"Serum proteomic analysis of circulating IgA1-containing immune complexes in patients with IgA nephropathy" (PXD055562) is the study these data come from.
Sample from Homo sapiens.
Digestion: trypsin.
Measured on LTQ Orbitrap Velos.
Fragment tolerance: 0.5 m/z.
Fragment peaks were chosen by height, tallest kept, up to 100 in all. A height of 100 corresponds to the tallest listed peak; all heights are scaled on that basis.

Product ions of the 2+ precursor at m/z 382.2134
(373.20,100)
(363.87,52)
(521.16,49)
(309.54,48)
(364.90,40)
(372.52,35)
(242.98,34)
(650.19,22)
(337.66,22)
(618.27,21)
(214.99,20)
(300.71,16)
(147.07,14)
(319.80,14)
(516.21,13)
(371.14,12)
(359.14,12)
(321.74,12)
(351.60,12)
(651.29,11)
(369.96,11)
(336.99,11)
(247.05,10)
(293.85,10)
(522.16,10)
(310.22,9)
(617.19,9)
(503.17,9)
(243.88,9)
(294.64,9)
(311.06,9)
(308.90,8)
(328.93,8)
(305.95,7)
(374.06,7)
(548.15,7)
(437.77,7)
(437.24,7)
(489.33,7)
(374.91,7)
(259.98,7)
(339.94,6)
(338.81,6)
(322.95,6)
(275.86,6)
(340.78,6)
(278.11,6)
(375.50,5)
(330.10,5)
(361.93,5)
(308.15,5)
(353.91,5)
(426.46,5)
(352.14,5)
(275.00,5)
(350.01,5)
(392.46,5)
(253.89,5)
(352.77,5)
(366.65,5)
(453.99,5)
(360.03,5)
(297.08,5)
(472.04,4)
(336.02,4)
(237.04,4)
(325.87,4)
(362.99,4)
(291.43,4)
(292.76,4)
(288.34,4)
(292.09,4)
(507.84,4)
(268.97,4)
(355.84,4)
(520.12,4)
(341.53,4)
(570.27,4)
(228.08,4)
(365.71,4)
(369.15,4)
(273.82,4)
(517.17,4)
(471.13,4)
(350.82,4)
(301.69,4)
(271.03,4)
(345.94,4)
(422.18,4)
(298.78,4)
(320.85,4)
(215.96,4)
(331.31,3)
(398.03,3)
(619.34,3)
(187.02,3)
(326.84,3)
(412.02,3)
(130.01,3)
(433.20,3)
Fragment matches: 147.07 -> y1 | 521.16 -> y5 | 650.19 -> y6 | 242.98 -> b2 | 617.19 -> b6 | 503.17 -> y5-18 | 214.99 -> a2 | 373.20 -> parent-18^2 | 522.16 -> y5+i | 651.29 -> y6+i
What it could be:
  LESSSLK (confidence 45%)
  IESSSLK (confidence 40%)
The I/L forms fit the peaks equally well.